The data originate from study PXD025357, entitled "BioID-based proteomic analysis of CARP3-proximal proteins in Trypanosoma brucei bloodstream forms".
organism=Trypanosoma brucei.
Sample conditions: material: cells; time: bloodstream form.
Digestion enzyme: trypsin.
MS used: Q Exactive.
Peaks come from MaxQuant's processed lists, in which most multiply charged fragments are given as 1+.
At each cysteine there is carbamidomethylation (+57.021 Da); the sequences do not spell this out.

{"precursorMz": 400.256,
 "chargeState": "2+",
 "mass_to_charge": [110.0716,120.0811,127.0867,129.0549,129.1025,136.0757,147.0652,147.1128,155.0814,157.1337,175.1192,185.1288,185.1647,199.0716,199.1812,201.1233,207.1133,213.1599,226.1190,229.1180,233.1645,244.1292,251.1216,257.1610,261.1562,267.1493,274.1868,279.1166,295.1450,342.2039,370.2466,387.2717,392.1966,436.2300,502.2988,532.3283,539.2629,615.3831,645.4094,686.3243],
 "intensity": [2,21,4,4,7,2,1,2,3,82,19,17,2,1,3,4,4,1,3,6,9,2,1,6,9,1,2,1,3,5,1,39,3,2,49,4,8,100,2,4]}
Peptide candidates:
* AIIDLVR	85%
* ALLDIVR	15%
Modifications: none
Elemental formula: C36H66N10O10
Monoisotopic mass: 798.4963 Da
Bond coverage: 5 of 6
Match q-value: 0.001
Ion assignments for the first candidate: y1 +R (175.1192); y2 +V (274.1868); y3 +L (387.2717); y4 +D (502.2988); y5 +I (615.3831); b2 +AI (185.1288); y2-NH3 (257.1610); y3-NH3 (370.2466); a2 (157.1337); LV-CO internal (185.1647); ID-CO internal (201.1233); LV internal (213.1599); ID internal (229.1180); IID internal (342.2039)